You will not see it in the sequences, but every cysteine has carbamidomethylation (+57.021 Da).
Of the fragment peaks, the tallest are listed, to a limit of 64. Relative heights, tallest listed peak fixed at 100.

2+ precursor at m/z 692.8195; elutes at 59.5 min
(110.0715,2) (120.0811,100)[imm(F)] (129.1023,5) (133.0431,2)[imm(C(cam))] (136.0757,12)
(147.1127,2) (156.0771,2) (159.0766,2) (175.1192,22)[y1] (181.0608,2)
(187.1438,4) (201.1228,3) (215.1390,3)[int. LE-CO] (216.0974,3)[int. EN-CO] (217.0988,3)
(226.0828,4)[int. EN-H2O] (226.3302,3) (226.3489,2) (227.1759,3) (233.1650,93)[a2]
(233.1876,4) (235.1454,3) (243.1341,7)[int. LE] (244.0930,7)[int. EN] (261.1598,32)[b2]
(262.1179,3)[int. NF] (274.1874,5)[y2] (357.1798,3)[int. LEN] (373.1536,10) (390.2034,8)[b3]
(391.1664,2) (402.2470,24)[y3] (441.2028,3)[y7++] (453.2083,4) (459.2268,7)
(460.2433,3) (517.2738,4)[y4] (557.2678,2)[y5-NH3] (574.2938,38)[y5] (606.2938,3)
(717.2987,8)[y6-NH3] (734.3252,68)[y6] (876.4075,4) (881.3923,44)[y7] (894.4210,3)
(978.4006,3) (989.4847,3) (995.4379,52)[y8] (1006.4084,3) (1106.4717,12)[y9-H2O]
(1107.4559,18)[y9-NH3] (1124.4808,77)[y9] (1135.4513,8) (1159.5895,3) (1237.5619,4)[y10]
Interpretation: FLENFCGDQVR (99%)
PTMs: only the fixed ones
Formula: C60H89N17O19S
Theoretical neutral mass: 1383.6241 Da
Backbone bonds with an ion: 10 of 10
Source protein: Aldehyde dehydrogenase domain-containing protein (ADH12A1, A0A3Q7H0W4)
Taxon: Solanum lycopersicum
Order not fixed by the main ion series: none

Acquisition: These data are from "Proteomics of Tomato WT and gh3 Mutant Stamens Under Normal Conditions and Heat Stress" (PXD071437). The sample was sourced from Solanum lycopersicum. The sample: strain: Micro-Tom; material: stamens from 10 mm floral buds. Proteolysis was carried out with trypsin. Note that the instrument was Q Exactive.